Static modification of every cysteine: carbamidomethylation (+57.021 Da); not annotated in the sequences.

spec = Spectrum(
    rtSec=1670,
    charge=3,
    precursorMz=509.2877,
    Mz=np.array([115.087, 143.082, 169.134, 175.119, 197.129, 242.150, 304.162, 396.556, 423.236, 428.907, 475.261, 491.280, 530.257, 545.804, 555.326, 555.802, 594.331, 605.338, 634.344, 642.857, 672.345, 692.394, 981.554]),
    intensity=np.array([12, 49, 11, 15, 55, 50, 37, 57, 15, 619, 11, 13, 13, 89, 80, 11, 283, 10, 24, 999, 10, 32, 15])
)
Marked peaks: 115.087: a2, 143.082: b2, 169.134: internal VP-CO, 175.119: y1, 197.129: internal VP, 242.150: b3, 304.162: y2, 428.907: y11+++, 530.257: y4, 545.804: y9++, 594.331: y10++, 634.344: y11-NH3++, 642.857: y11++, 692.394: y12++
Interpretation: AAVPPPRPPIPEER
Match probability: 0.99
Modifications: none; Explained intensity: 91%; Backbone bonds with an ion: 7 of 13

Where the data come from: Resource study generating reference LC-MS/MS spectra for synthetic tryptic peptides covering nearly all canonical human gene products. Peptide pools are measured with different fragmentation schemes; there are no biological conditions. Precursor fragmentation: HCD. The sample consists of synthetic peptides.